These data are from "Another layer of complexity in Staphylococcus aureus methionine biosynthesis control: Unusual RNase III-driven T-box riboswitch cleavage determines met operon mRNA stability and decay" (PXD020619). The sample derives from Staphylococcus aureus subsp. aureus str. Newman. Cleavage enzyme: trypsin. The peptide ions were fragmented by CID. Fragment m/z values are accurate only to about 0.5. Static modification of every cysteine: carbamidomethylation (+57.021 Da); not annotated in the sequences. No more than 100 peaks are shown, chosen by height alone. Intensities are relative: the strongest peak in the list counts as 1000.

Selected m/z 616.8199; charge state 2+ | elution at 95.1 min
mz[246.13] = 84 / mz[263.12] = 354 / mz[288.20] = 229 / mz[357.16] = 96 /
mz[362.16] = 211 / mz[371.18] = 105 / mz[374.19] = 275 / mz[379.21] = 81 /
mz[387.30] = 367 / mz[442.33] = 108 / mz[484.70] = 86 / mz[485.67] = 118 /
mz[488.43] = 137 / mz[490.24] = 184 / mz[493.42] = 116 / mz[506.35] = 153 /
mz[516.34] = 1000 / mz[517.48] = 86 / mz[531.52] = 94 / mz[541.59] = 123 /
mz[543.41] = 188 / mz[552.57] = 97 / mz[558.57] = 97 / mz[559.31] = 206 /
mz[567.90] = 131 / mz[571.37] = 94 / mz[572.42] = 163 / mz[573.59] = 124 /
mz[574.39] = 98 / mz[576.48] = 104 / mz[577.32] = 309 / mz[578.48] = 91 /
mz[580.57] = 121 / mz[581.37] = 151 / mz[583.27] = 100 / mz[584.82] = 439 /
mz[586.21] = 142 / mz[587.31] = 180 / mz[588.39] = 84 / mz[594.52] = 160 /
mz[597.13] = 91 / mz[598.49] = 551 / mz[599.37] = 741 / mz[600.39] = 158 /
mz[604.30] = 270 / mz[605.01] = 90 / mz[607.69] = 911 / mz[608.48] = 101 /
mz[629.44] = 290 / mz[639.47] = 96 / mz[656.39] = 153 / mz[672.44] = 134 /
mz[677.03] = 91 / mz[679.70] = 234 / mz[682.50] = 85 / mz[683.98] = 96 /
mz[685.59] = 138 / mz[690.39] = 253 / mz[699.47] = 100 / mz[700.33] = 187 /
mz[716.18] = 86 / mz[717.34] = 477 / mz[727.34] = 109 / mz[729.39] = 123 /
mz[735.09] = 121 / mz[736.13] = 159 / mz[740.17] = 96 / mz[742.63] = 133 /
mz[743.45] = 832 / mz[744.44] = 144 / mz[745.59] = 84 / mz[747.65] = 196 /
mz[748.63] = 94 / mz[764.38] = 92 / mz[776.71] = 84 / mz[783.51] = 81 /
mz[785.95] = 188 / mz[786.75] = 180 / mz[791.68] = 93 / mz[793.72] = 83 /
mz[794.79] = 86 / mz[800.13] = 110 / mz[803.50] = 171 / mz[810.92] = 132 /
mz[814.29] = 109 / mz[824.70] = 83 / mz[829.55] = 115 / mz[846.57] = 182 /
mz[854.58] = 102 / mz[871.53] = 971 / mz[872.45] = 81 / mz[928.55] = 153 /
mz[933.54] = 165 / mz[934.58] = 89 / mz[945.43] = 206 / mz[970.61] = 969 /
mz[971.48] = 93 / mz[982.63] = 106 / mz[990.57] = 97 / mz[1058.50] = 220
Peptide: DM(ox)VQNIEVLR [99%]
Modified residues: oxidation on M2; Mass error: +1.8 ppm; Matched intensity: 42%; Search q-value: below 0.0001; Observed mass: 1231.625 Da; Residues whose order the peaks leave open: D1-M2
Fragment annotation:
263.12 → b2
288.20 → y2
362.16 → b3
387.30 → y3
490.24 → b4
516.34 → y4
517.48 → y4 M+1
586.21 → b5-H2O
604.30 → b5
607.69 → precursor-H2O(2+)
629.44 → y5
700.33 → b6-NH3
717.34 → b6
743.45 → y6
744.44 → y6 M+1
871.53 → y7
872.45 → y7 M+1
945.43 → b8
970.61 → y8
971.48 → y8 M+1
1058.50 → b9